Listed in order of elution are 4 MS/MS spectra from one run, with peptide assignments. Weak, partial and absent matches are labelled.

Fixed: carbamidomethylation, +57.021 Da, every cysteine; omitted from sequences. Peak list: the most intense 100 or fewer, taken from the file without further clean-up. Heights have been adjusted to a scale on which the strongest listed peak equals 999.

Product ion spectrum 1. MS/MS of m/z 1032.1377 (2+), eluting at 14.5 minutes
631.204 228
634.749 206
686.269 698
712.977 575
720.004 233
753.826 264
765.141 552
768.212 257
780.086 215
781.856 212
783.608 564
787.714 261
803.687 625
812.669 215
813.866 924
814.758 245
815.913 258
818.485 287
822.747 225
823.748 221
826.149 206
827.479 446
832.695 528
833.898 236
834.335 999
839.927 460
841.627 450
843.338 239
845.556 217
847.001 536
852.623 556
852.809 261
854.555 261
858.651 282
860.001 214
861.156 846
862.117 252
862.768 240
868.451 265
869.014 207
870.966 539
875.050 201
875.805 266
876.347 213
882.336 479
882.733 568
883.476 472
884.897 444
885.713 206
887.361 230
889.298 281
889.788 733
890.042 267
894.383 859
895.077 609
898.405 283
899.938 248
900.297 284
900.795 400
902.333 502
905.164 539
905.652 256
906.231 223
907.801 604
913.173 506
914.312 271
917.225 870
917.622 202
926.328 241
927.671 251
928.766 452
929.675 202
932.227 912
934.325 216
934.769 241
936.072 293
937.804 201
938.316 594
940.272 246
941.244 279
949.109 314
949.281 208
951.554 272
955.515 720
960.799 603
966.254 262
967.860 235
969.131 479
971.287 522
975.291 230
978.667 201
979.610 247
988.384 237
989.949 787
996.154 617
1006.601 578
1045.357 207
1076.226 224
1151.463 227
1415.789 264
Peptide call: no peptide assigned

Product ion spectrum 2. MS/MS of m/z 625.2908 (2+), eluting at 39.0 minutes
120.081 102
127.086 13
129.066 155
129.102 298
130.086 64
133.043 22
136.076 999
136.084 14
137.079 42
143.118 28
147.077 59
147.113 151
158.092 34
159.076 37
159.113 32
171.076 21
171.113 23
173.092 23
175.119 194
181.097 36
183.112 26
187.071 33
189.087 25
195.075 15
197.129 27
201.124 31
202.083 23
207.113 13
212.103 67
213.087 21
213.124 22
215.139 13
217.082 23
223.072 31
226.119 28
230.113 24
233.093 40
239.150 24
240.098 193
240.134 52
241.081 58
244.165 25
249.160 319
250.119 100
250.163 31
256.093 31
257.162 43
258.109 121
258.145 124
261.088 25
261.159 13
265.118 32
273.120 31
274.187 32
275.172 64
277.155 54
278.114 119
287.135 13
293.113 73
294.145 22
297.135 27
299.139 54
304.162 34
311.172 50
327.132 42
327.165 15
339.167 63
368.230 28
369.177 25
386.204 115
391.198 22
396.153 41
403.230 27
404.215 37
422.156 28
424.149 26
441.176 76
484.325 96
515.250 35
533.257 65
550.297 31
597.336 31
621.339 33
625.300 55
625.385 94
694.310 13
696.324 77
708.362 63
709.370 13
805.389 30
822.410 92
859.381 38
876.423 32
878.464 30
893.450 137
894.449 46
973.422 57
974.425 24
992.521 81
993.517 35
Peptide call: no confident match

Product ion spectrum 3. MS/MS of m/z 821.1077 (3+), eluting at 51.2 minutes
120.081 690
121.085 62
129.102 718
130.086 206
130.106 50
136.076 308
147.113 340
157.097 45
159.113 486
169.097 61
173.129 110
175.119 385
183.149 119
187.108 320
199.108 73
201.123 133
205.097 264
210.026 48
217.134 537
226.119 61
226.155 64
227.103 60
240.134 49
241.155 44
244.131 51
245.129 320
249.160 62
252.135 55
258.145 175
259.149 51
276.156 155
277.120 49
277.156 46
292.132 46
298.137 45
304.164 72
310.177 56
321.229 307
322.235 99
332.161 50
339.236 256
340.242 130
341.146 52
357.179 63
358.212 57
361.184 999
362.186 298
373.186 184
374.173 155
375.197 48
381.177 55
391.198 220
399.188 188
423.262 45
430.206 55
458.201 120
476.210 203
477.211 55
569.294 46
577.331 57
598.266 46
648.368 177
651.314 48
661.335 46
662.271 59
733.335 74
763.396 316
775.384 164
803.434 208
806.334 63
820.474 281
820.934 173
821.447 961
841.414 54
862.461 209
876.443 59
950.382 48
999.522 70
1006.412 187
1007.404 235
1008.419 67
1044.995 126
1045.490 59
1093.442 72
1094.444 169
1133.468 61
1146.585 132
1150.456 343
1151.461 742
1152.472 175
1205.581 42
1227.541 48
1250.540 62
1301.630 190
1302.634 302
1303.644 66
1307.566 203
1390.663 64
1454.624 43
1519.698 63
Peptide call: not identified

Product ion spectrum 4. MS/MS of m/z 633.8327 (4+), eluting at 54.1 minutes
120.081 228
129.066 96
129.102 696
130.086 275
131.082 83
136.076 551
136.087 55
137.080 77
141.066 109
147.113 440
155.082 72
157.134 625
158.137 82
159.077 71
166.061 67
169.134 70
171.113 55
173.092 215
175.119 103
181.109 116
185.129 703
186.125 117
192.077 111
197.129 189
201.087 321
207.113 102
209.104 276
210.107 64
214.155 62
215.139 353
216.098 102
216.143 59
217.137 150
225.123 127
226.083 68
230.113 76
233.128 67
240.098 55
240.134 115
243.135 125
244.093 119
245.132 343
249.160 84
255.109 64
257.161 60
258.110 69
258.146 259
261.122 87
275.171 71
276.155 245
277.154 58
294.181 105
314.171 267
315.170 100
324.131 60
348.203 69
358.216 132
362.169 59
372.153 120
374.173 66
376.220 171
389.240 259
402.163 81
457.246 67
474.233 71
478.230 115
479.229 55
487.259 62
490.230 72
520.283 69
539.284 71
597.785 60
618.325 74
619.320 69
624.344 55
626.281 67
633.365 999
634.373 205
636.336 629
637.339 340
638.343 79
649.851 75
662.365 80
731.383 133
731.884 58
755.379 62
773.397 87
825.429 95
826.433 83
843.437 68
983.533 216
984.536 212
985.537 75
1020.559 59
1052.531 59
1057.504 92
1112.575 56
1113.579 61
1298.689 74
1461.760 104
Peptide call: not identified
Seems to contain ions of: IAELGTNEQIYGKEPLHPYTQK (4+), giving 147.113 -> y1, 185.129 -> b2, 275.171 -> y2, 314.171 -> b3, 376.220 -> y3, 539.284 -> y4, 636.336 -> y5, 773.397 -> y6, 983.533 -> y8, 1112.575 -> y9

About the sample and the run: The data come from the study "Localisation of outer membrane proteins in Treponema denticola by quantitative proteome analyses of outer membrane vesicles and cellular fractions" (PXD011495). The analysed material came from Treponema denticola ATCC 35405. Recorded for this sample: strain: ATCC 35405. Enzyme used for proteolysis: trypsin. Acquisition: HCD on Q Exactive.